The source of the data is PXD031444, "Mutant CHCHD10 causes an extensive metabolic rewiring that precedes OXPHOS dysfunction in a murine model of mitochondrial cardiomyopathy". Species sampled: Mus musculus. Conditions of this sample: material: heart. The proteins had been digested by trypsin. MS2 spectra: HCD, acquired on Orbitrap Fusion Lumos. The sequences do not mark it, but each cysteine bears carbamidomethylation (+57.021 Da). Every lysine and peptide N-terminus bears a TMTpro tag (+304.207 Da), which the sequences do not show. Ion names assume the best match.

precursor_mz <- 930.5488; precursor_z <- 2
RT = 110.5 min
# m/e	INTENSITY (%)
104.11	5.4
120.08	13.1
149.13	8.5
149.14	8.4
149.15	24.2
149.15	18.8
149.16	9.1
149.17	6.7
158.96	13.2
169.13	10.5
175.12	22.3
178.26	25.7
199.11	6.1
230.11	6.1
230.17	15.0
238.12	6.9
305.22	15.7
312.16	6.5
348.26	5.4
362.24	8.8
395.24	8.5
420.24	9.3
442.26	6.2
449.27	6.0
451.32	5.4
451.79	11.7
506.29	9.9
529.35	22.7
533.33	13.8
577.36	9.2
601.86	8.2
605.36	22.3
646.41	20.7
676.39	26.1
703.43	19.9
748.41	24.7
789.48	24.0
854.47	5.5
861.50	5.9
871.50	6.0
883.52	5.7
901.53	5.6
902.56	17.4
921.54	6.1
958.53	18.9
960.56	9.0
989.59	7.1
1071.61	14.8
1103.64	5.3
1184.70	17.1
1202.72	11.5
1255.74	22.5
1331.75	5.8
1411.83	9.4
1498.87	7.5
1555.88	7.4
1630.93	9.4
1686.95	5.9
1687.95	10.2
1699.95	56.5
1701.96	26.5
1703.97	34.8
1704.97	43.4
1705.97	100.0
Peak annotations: 175.12 (y1); 305.22 (intact tag); 362.24 (b1); 449.27 (b2); 506.29 (b3); 529.35 (y4); 577.36 (a4); 605.36 (b4); 676.39 (b5); 789.48 (b6); 854.47 (y7-NH3); 871.50 (y7); 902.56 (b7); 921.54 (precursor-H2O²⁺); 958.53 (y8); 989.59 (b8); 1071.61 (y9); 1103.64 (b9); 1184.70 (y10); 1202.72 (b10); 1255.74 (y11); 1331.75 (b11); 1411.83 (y13); 1498.87 (y14)
Peptide candidates:
1) GSGVALLSNVEQLLR (prob. 99%)
Elemental formula: C75[13C]7H143N21[15N]2O25 | Matched intensity: 34% | Backbone bonds with an ion: 12 of 14 | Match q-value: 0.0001 | Protein match: Trimeric intracellular cation channel type A (Tmem38a, Q3TMP8) | Protein's organism: Mus musculus